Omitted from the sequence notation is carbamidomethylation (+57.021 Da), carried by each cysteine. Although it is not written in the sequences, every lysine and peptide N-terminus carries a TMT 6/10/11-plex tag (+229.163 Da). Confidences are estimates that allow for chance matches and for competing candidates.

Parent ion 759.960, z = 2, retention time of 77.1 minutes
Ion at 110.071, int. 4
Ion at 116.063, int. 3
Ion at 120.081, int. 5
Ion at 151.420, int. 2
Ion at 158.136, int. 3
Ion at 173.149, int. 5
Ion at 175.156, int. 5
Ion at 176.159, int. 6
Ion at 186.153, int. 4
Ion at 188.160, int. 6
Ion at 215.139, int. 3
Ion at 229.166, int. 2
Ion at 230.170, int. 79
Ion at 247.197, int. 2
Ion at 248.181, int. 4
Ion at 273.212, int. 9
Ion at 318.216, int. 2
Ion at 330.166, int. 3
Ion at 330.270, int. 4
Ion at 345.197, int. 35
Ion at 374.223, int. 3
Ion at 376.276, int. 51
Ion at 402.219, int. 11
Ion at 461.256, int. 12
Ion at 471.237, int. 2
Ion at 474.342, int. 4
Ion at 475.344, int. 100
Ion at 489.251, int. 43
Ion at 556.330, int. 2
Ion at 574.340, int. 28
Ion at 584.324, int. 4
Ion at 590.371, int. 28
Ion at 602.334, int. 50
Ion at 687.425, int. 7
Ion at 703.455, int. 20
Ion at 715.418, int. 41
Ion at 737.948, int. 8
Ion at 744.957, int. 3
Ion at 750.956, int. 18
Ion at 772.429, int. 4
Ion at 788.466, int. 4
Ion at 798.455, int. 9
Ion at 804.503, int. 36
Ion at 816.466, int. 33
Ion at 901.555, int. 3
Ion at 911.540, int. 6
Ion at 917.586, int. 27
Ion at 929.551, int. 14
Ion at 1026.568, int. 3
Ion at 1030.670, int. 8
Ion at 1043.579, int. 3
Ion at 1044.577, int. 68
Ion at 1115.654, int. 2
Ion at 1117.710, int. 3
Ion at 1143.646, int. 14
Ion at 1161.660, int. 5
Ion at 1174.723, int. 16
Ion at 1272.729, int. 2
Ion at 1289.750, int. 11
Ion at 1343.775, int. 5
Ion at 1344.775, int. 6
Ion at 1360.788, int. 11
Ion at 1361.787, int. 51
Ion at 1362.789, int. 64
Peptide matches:
- DGSILTLDVK (confident)
Formula: C62[13C]8H121N13[15N]2O21 | Cleavages seen: 9 of 9 | From protein: Pyruvate kinase (Synpcc7942_0098, Q31S39) | Observed mass: 1517.905 Da
Fragment annotation:
y2 475.344
cleaved tag 230.170
b8 1044.577
y1 376.276
b4 602.334
b3 489.251
b5 715.418
y5 804.503
b1 345.197
b6 816.466
a4 574.340
y3 590.371
y6 917.586
y4 703.455
precursor-H2O++ 750.956
y9 1174.723
b9 1143.646
b7 929.551
a3 461.256
b2 402.219
b6-H2O 798.455
y7 1030.670
a5 687.425
b7-H2O 911.540
a6 788.466
b4-H2O 584.324
int(LT) 215.139
y8 1117.710
int(TLD) 330.166
b8-H2O 1026.568
a2 374.223
a7 901.555
a9 1115.654
b3-H2O 471.237

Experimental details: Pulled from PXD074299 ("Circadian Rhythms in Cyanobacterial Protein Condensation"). Sample source (organism): Synechococcus elongatus PCC 7942 = FACHB-805. The protein sample was treated with trypsin for digestion. For these measurements the instrument was Orbitrap Fusion Lumos and fragmentation was done by HCD.